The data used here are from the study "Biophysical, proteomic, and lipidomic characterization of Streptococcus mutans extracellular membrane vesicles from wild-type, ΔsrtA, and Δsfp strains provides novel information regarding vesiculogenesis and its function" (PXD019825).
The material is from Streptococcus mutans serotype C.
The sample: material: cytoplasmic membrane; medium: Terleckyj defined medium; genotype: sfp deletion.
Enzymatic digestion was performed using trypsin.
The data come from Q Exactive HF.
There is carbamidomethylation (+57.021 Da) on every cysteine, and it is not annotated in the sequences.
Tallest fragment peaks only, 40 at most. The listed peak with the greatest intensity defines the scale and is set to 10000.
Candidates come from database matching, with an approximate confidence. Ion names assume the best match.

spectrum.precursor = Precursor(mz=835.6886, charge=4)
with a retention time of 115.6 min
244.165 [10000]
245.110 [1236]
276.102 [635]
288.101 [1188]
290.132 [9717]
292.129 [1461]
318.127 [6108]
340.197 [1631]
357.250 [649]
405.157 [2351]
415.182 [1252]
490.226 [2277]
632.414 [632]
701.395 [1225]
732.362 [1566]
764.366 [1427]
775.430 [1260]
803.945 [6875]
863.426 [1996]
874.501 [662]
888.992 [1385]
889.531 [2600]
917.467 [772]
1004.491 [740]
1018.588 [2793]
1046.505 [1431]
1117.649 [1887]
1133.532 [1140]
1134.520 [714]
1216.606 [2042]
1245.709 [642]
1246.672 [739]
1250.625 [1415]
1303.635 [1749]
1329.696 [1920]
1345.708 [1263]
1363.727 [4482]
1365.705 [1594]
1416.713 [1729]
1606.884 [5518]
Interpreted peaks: 244.165 is y_2+, 290.132 is a_2+, 292.129 is int. YQ, 318.127 is b_2+, 340.197 is y_9+++, 357.250 is y_3+, 405.157 is b_3+, 415.182 is int. DELG, 490.226 is int. PTYQ, 632.414 is y_5+, 803.945 is y_14++, 888.992 is y_16++, 1018.588 is y_9+, 1117.649 is y_10+, 1245.709 is y_11+, 1303.635 is b_12-H2O+, 1606.884 is y_14+
Call: MWSPGGKFTITDELGIPTYQVEGSIFKIPK, probability 90%
Mods: none
Elemental formula: C156H239N35O44S
Calculated mass: 3338.7261 Da
Matched intensity: 63%
Bonds covered: 10 of 29
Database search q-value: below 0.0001
Protein: LURP-one-related family protein (IGS65_004745, A0AAX1K5X8)
Position in protein: 10-39
Taxon: Streptococcus mutans